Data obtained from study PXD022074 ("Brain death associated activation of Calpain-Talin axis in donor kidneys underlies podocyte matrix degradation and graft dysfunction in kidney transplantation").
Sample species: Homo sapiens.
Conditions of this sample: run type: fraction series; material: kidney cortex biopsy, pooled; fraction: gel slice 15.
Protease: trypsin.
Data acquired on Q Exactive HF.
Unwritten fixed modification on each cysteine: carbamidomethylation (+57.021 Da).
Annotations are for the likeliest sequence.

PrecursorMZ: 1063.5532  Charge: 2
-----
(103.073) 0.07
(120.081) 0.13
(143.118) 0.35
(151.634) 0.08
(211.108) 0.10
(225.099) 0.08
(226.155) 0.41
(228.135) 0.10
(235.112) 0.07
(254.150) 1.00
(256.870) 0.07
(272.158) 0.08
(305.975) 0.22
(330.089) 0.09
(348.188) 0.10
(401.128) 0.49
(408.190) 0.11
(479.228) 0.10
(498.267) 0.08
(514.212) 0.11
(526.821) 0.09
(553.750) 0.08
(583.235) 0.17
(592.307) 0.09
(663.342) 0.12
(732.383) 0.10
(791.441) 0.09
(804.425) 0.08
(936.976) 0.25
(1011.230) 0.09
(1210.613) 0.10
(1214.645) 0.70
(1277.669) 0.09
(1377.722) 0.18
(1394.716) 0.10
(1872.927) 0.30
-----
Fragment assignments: y3 +NSK 348.188, y4 +M 479.228, y5 +L 592.307, y10 1210.613, y12 +AL 1394.716, y16 1872.927, y16^2 936.976, b2 +(+26)-VQ 254.150, b4 +PF 498.267, b6 +YA 732.383, y12-17 1377.722, a2 226.155, PFY internal 408.190, immonium F 120.081
Shortlist:
- (+26)-VQPFYAALKEFVDLMNSK, 35%
- another sequence or form, 65%
Precursor neutral mass: 2125.092 Da